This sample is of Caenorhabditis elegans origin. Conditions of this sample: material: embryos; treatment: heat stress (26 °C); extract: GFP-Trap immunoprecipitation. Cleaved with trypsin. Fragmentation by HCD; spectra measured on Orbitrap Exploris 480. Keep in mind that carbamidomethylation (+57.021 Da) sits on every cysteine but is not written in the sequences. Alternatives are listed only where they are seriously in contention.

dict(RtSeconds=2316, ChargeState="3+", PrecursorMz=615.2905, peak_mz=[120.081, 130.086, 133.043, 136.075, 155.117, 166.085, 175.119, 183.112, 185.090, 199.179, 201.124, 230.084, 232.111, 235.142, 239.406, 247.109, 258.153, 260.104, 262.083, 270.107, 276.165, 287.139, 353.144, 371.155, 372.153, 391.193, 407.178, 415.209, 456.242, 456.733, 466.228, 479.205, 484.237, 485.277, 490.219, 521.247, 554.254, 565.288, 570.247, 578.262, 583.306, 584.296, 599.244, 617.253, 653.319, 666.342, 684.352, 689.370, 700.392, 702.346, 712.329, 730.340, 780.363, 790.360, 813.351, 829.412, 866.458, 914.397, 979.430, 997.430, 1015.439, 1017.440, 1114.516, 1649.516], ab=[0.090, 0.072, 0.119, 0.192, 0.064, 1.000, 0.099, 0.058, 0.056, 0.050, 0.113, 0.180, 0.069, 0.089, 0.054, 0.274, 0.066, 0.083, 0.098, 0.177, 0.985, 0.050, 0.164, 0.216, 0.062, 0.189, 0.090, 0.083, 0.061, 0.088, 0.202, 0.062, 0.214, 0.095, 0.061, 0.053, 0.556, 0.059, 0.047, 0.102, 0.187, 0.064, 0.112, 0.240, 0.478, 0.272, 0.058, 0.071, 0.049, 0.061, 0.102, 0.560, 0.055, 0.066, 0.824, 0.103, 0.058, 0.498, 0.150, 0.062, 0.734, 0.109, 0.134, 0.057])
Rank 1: VM[Oxidation]PGDTLVTTCVYDTR
Confidence: 0.99
Other candidates: none found
PTMs: oxidation on M2 | Elemental formula: C77H126N20O28S2 | Monoisotopic mass: 1842.8492 Da | Mass error: +0.3 ppm | Bonds covered: 11 of 15 | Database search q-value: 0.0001 | Species: Caenorhabditis elegans
Annotated peaks: 276.165 -> y2; 813.351 -> y6; 1015.439 -> y8; 730.340 -> b7; 554.254 -> y4; 914.397 -> y7; 653.319 -> y5; 247.109 -> b2; 666.342 -> b7-CH4SO; 617.253 -> b6; 371.155 -> int(PGDT); 484.237 -> int(PGDTL); 136.075 -> immonium Y; 391.193 -> y3; 583.306 -> int(PGDTLV); 270.107 -> int(PGD); 1114.516 -> y9; 133.043 -> immonium C(cam); 201.124 -> int(VT); 599.244 -> b6-H2O; 829.412 -> b8; 712.329 -> b7-H2O; 175.119 -> y1; 262.083 -> int(TC); 407.178 -> y6++; 260.104 -> int(CV); 232.111 -> int(CV-CO); 790.360 -> y14-H2O++; 258.153 -> y2-H2O; 997.430 -> y8-H2O; 702.346 -> a7; 183.112 -> b2-CH4SO; 866.458 -> b9-CH4SO